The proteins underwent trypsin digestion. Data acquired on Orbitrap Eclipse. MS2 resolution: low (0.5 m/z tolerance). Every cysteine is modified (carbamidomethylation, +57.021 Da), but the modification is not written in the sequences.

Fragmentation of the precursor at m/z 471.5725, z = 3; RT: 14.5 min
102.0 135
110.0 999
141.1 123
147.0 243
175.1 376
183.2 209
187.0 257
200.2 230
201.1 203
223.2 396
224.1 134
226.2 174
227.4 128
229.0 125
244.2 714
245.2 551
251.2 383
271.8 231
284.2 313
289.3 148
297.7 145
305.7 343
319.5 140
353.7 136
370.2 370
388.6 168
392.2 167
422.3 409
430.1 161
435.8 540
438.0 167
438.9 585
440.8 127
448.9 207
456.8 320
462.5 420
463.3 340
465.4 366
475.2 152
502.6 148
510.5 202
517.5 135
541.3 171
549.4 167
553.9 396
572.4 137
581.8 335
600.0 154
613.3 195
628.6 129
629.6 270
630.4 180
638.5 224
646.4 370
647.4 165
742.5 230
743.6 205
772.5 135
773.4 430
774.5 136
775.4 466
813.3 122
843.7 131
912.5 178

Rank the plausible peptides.
* HLHLHEEAEAAR - 99%

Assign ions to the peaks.
  110.0 imm(H)
  175.1 y(1)
  223.2 a(2)
  251.2 b(2)
  388.6 y(7)++ or y(10)+++
  448.9 b(7)++
  456.8 y(8)++
  581.8 y(10)++
  638.5 y(11)++ or b(5)
  646.4 y(6)
  647.4 y(6) iso1
  775.4 y(7)
  912.5 y(8)

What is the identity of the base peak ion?
You are looking at imm(H) at m/z 110.0, which corresponds to the immonium ion of histidine.

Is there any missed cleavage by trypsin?
Zero.

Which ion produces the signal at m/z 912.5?
The annotation at m/z 912.5 is y(8), which stands for the last 8 residues (HEEAEAAR), charge 1+.